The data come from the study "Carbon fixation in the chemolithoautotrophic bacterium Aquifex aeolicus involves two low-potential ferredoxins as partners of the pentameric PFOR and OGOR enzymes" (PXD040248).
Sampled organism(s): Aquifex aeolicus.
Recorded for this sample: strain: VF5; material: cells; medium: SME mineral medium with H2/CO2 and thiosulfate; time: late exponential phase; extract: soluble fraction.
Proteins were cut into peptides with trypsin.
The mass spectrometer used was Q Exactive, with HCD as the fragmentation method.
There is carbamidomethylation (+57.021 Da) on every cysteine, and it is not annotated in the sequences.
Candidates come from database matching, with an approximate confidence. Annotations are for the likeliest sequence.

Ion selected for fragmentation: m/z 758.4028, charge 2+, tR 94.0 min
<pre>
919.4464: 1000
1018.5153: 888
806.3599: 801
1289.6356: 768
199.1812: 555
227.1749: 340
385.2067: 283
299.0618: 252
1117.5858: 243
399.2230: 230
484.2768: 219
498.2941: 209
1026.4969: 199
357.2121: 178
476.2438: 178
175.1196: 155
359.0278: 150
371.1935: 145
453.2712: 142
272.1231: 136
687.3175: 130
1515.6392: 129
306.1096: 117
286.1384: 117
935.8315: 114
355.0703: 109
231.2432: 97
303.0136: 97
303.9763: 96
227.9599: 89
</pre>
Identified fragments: y1+ (175.1196), a2+ (199.1812), b2+ (227.1749), internal GDV (272.1231), internal LGD (286.1384), internal GDVV (371.1935), internal LGDV (385.2067), b4+ (399.2230), y4+ (476.2438), b5+ (498.2941), y7+ (806.3599), y8+ (919.4464), y9+ (1018.5153), y10+ (1117.5858), y12+ (1289.6356)
Putative IDs:
1. ILGDVVISQDTAER	very high, 99%
Formula: C64H110N18O24
Intensity explained: 74%
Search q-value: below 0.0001
Source protein: Endoribonuclease YbeY (ybeY, O67367)
Organism: Aquifex aeolicus
Observed mass: 1514.791 Da
Order not shown by the fragments: G3-D4, S8-D10, T11-E13